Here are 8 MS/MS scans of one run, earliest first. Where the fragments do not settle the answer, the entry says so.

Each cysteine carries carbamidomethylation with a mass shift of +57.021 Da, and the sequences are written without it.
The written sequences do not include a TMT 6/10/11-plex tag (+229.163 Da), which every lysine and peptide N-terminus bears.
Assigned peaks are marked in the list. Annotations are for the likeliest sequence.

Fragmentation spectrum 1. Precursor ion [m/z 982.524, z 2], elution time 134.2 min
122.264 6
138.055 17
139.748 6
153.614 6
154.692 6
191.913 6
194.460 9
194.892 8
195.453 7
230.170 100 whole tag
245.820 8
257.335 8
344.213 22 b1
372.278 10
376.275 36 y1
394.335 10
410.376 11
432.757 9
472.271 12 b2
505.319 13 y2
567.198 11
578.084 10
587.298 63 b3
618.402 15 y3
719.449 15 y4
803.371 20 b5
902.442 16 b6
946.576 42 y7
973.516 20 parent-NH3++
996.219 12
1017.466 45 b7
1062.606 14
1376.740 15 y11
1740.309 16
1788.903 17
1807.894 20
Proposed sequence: NQDSEVDGGITLEK selected as M+1 (prob. 0.99)

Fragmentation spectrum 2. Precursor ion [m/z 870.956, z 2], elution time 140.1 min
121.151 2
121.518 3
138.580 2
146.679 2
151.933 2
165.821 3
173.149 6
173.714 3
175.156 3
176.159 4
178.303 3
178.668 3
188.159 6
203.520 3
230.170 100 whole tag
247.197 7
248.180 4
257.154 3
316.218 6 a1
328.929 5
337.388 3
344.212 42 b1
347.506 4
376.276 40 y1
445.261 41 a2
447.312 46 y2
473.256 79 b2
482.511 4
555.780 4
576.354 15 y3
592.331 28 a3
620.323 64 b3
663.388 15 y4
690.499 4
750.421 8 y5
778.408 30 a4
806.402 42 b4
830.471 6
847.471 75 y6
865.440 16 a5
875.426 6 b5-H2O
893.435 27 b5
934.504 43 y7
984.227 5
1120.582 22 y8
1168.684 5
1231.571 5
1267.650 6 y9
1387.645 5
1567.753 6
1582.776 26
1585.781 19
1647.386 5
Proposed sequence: NEFWSPSSEAK selected as M+1 (prob. 0.99)

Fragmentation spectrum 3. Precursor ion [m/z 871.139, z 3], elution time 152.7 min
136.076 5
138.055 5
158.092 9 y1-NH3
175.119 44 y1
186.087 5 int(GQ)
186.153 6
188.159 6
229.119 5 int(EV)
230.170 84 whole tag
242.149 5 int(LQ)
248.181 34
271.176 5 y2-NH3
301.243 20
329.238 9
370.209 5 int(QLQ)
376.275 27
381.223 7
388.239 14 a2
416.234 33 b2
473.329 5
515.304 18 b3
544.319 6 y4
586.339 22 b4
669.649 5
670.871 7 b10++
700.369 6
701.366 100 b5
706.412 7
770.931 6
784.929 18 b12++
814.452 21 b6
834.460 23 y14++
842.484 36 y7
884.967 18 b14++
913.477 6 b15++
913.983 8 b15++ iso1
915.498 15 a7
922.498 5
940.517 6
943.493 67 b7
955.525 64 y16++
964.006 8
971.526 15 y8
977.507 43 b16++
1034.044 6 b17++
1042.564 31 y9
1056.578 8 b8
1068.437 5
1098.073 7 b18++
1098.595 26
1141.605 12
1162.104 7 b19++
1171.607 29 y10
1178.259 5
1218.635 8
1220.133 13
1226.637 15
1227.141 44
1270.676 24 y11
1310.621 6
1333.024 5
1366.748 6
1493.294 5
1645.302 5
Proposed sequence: GEVADLELQRVEAEGQLQQLR selected as M+1 (prob. 0.99)

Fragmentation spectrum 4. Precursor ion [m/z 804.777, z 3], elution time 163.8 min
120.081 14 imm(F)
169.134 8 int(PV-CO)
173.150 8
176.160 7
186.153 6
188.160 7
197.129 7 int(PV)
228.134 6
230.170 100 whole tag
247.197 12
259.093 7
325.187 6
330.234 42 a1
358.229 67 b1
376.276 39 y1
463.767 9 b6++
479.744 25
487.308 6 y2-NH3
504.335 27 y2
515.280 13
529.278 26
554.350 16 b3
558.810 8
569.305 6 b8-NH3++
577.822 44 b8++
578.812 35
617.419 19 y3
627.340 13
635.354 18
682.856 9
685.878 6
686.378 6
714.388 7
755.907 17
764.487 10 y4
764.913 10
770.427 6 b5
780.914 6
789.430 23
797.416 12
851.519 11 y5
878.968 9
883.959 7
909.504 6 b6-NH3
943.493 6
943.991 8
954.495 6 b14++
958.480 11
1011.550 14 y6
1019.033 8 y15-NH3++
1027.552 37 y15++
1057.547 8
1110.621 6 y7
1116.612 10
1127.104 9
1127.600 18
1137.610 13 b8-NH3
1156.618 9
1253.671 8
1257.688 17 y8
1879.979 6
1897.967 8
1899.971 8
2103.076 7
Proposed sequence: QPVSERLDFVCSFLQK selected as M+1 (prob. 0.99)

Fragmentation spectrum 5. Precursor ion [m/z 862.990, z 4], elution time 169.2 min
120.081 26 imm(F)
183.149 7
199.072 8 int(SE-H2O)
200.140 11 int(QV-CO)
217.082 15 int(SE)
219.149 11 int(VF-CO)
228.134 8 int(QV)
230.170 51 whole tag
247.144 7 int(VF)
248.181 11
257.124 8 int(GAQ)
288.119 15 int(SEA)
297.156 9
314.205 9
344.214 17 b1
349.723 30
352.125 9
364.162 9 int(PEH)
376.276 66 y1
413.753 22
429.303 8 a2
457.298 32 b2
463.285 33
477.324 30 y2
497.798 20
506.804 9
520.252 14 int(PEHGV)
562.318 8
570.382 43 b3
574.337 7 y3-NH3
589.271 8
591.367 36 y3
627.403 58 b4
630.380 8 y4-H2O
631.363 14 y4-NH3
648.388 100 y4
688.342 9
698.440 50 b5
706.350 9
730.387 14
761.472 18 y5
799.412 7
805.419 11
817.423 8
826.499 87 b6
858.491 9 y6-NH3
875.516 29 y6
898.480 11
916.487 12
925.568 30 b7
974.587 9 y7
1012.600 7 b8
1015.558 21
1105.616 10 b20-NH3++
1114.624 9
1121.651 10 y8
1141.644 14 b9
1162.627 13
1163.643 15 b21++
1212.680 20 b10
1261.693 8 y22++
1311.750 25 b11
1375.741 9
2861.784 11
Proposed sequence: NILGAQVSEAVPLPEHGVSVVFVNLGNTK selected as M+2 (prob. 0.99)

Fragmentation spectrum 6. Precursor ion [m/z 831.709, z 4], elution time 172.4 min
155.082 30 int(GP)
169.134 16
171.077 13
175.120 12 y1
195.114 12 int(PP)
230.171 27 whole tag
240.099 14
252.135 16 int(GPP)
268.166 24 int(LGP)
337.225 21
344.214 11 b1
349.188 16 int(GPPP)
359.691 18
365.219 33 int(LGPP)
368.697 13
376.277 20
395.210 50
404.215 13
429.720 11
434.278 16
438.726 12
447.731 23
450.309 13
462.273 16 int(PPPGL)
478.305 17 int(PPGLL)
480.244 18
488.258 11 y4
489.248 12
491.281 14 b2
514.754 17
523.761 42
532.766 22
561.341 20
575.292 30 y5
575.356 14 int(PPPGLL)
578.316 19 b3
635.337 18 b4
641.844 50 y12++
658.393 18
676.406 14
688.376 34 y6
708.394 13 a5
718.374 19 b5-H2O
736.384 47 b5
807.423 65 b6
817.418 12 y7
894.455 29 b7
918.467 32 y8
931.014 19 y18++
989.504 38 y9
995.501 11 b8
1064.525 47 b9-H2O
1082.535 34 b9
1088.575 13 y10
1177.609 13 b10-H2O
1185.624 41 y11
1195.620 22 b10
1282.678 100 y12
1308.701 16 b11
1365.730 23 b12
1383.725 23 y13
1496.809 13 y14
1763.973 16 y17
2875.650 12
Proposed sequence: NFSGTASTSLLGPPPGLLTPPVATELSQNAR selected as M+1 (prob. 0.90)

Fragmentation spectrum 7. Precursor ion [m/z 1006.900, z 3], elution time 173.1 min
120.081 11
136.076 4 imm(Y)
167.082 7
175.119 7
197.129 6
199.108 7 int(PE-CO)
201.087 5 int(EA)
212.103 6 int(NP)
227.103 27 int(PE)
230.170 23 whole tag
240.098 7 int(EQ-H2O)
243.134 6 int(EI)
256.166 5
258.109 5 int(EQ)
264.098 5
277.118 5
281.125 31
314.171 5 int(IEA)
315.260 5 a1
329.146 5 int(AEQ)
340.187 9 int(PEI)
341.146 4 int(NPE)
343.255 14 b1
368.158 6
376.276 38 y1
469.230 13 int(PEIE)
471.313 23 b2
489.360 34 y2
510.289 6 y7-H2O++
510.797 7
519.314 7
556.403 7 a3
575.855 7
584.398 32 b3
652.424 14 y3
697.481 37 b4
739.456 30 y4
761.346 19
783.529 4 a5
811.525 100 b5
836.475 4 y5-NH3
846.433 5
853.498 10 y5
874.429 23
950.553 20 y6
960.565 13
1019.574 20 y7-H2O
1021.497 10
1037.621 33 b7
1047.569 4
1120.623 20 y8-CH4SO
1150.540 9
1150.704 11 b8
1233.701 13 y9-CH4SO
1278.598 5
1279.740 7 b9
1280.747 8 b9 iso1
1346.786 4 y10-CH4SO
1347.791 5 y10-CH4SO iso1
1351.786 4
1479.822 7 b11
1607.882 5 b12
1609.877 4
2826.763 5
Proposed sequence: LQLLNPEIEAEQILM(+15.99)SPNSYIK selected as M+1 (prob. 0.90)

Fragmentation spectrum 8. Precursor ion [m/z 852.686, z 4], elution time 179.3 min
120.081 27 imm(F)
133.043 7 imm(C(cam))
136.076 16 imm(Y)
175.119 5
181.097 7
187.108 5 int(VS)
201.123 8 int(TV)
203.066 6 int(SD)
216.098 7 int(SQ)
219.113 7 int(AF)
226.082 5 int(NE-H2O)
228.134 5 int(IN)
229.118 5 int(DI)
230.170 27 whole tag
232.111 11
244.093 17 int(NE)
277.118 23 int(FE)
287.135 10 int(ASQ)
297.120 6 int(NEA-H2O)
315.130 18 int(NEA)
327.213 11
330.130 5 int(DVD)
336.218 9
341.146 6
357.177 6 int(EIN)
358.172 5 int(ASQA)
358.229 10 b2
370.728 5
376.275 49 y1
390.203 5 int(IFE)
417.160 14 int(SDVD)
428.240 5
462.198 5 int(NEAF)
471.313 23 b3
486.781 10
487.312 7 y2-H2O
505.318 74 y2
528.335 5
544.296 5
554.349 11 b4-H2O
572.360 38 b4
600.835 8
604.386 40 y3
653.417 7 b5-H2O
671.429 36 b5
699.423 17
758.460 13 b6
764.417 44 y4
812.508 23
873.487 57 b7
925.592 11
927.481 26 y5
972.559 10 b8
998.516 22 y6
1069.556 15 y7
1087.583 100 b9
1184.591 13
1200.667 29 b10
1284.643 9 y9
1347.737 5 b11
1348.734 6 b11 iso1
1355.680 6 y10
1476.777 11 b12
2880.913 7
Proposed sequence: AGLTVSDVDIFEINEAFASQAAYCVEK selected as M+2 (prob. 0.60); else AGLTVSDVDIFEIN(+0.98)EAFASQAAYCVEK selected as M+1 (prob. 0.35)
A deamidated peptide is hard to tell from a heavier isotope of the unmodified one.

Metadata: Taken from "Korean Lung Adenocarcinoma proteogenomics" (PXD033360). Organism(s): Homo sapiens. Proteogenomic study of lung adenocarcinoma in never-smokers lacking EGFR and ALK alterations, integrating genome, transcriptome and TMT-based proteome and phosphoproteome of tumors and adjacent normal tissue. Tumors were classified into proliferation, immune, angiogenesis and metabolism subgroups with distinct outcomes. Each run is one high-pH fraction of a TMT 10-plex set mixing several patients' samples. Experimental condition: material: lung tissue; clinical group: never-smoker lung adenocarcinoma without EGFR or ALK alteration; extract: tryptic peptides, high-pH reversed-phase fraction, global proteome; fraction: 16. Protease: trypsin. Tandem mass spectra were obtained on Q Exactive by means of HCD fragmentation.